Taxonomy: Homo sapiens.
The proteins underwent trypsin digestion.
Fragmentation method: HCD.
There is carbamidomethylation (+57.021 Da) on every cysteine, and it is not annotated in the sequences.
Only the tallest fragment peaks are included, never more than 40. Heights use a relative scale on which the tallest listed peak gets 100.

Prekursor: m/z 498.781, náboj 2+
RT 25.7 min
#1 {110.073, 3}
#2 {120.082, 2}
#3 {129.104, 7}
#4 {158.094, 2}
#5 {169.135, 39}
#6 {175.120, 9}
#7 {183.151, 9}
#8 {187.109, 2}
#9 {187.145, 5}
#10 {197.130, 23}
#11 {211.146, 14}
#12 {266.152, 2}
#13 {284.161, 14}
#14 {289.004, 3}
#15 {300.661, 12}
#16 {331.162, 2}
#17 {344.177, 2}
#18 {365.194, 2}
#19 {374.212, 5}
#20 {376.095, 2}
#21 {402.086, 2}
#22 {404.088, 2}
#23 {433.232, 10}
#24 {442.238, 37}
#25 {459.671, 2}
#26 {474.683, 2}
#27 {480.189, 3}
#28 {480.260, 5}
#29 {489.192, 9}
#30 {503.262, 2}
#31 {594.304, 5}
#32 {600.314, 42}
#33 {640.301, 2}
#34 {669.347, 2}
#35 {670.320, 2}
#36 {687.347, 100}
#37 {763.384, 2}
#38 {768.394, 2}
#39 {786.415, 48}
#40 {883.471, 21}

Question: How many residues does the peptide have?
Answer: It contains 9 residues.

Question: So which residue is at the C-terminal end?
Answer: R (arginine).

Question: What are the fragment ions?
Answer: y1-17 at 158.094, internal-PV-28 at 169.135, y1 at 175.120, a2 at 183.151, internal-VS at 187.109, internal-PV at 197.130, b2 at 211.146, internal-PVS-18 at 266.152, internal-PVS at 284.161, y5^2 at 300.661, y6^2 at 344.177, y8-18^2 at 433.232, y8^2 at 442.238, y4 at 503.262, y5 at 600.314, y6-17 at 670.320, y6 at 687.347, y7 at 786.415, y8 at 883.471

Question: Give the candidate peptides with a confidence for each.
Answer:
1. IPVSPEQAR: 99%

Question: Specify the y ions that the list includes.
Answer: y1, y4, y5, y6, y7 and y8.

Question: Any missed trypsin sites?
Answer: No.